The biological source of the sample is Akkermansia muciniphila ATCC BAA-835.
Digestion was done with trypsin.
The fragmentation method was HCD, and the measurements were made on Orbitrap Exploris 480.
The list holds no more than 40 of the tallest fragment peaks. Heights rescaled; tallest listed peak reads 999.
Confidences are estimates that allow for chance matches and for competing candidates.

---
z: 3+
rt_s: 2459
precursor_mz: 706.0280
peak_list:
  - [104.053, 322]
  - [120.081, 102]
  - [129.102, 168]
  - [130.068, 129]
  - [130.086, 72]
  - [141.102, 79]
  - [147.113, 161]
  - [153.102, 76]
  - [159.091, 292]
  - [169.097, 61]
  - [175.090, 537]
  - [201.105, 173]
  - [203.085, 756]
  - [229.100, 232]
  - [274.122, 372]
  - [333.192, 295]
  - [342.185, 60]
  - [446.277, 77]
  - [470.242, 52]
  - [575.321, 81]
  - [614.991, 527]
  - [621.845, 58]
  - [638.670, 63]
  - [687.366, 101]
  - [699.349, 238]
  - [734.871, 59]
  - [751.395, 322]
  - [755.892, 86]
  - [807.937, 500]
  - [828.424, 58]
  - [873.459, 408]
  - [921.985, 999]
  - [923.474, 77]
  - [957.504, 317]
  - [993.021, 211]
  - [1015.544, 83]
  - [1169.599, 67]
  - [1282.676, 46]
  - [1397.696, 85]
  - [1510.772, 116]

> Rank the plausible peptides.
MAAPMIQMARPTIEELWK
How sure: almost certain

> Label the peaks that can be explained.
y_1 147.113, y_2 333.192, y_3 446.277, y_4 575.321, y_8 1015.544, y_10++ 621.845, y_11++ 687.366, y_12++ 751.395, y_13++ 807.937, y_14++ 873.459, y_15++ 921.985, y_15+++ 614.991, y_16++ 957.504, y_16+++ 638.670, y_17++ 993.021, b_2 203.085, b_3 274.122, y_1-H2O 129.102, y_1-NH3 130.086, a_2 175.090, AP-CO internal 141.102, AP internal 169.097, PM-CO internal 201.105, PM internal 229.100, PMI internal 342.185, PMIQ internal 470.242, imm M 104.053, imm W 159.091